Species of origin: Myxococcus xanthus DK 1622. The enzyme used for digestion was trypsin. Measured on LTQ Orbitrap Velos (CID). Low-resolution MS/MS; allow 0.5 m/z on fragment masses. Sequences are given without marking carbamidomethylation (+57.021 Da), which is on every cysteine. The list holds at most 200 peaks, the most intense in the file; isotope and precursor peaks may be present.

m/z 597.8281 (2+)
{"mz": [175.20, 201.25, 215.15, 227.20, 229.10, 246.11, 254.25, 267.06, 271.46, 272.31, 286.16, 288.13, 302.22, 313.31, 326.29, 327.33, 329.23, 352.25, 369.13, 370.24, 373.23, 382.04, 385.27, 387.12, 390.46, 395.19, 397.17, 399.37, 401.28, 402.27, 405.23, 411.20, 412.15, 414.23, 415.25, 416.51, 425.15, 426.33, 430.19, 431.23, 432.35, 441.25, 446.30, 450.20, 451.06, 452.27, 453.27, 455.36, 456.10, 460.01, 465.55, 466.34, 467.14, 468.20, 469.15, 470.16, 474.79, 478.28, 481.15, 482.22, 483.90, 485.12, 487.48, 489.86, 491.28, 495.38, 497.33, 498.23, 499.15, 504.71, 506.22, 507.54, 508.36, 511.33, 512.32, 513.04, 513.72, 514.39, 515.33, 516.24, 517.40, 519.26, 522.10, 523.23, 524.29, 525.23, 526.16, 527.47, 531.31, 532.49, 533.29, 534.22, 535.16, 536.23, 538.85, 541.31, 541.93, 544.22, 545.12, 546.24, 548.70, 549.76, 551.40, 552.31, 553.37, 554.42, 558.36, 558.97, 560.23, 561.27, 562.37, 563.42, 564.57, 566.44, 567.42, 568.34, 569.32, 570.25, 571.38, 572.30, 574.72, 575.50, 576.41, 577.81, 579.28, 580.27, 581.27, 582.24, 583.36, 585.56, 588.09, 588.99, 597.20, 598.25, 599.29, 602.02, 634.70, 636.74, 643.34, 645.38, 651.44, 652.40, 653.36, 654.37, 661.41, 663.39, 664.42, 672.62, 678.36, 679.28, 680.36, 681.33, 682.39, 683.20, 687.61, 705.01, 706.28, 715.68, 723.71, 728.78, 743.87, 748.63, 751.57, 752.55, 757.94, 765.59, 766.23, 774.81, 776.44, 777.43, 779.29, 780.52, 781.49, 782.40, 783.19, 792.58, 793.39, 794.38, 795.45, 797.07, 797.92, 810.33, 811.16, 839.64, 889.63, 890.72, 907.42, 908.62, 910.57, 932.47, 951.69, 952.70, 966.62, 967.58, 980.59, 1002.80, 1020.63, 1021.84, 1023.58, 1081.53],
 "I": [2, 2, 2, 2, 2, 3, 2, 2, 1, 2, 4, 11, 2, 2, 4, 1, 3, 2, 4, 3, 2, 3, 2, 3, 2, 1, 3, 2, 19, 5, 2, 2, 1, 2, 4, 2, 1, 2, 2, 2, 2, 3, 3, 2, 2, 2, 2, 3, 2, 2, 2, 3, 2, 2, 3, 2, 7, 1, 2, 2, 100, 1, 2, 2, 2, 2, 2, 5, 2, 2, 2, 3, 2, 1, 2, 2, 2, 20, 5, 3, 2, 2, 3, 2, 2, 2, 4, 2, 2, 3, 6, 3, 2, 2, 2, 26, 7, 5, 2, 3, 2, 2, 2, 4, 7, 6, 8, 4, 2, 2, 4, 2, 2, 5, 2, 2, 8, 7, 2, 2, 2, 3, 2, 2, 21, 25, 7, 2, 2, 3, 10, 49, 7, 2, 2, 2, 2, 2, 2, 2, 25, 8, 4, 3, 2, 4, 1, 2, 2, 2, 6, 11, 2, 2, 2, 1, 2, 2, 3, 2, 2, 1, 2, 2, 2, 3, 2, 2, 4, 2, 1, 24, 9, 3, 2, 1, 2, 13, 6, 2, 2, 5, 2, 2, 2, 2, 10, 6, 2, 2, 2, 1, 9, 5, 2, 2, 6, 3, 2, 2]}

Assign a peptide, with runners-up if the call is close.
LDGEEHLILR (very strong)

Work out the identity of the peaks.
175.20 is y1, 286.16 is b3, 288.13 is y2, 397.17 is b4-H2O, 401.28 is y3, 402.27 is y3 iso1, 415.25 is b4, 483.90 is y8++, 514.39 is y4, 515.33 is y4 iso1, 541.31 is y9++, 544.22 is b5, 545.12 is b5 iso1, 588.99 is precursor-H2O++, 651.44 is y5, 652.40 is y5 iso1, 681.33 is b6, 682.39 is b6 iso1, 776.44 is b7-H2O, 777.43 is b7-H2O iso1, 780.52 is y6, 781.49 is y6 iso1, 794.38 is b7, 795.45 is b7 iso1, 907.42 is b8, 966.62 is y8, 967.58 is y8 iso1, 1020.63 is b9, 1081.53 is y9

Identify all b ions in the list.
b3, b4, b5, b6, b7, b8 and b9.

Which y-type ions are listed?
y1, y2, y3, y4, y5, y6, y8 and y9.